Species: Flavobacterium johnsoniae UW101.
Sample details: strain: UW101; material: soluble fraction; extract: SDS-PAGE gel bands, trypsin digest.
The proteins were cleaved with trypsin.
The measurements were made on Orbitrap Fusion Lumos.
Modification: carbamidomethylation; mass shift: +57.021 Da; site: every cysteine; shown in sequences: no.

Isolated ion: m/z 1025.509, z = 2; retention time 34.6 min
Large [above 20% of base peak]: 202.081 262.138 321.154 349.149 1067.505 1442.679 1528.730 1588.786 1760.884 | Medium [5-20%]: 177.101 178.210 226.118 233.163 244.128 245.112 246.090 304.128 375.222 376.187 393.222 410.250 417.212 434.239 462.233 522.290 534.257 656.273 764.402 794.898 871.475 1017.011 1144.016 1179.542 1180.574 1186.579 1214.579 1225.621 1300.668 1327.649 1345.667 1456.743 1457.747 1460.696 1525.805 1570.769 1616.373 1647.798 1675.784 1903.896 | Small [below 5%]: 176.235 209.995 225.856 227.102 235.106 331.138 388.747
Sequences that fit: {"SGGFIPGVRPGAETSDFLDK": "strong"}
Modifications: none
Chemical formula: C91H140N24O30
Matched intensity: 63%
Backbone bonds with an ion: 9 of 19
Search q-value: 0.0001
Source protein: Protein translocase subunit SecY (secY, A5FN01)
Species: Flavobacterium johnsoniae
Assigned peaks: {"202.081": "b3", "226.118": "int(PGA)", "244.128": "y2-18", "245.112": "y2-17", "262.138": "y2", "321.154": "a4", "331.138": "b4-18", "349.149": "b4", "375.222": "y3", "376.187": "int(DFL)", "410.250": "int(PGVR)", "434.239": "a5", "462.233": "b5", "522.290": "y4", "794.898": "y15^2", "871.475": "b9", "1179.542": "y11", "1225.621": "b13", "1528.730": "b16", "1570.769": "y15-18", "1588.786": "y15", "1647.798": "a17", "1675.784": "b17", "1903.896": "b19"}